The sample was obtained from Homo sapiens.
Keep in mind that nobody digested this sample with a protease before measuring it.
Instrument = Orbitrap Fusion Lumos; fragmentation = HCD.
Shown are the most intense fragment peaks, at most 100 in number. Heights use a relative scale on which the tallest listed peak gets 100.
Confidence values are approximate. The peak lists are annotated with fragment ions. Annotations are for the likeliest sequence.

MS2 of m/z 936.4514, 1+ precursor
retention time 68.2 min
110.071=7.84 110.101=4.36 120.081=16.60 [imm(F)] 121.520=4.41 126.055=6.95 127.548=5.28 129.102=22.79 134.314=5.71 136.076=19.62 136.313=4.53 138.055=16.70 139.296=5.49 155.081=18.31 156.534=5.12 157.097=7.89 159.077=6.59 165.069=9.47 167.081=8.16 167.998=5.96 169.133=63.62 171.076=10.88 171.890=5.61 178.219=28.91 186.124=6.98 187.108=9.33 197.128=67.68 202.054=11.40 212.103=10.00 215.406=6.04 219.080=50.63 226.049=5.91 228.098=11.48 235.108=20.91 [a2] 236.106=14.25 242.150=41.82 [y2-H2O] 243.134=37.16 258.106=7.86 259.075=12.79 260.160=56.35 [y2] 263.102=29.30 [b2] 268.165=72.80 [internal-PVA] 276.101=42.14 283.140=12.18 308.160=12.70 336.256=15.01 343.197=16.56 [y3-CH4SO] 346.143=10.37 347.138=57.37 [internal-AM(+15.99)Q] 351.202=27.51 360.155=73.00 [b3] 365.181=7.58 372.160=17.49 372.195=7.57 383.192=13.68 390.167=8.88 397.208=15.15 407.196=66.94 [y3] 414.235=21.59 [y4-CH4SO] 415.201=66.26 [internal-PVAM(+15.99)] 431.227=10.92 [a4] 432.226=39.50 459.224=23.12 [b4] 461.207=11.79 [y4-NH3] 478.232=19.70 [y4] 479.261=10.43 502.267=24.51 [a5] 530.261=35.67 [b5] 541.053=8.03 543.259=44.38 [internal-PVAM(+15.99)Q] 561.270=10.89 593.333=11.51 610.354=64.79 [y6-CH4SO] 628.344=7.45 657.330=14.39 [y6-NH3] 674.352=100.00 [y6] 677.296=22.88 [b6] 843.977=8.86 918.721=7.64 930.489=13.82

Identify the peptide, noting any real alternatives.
{"DFPVAM(+15.99)QI": "99%"}

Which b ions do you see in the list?
b2, b3, b4, b5 and b6.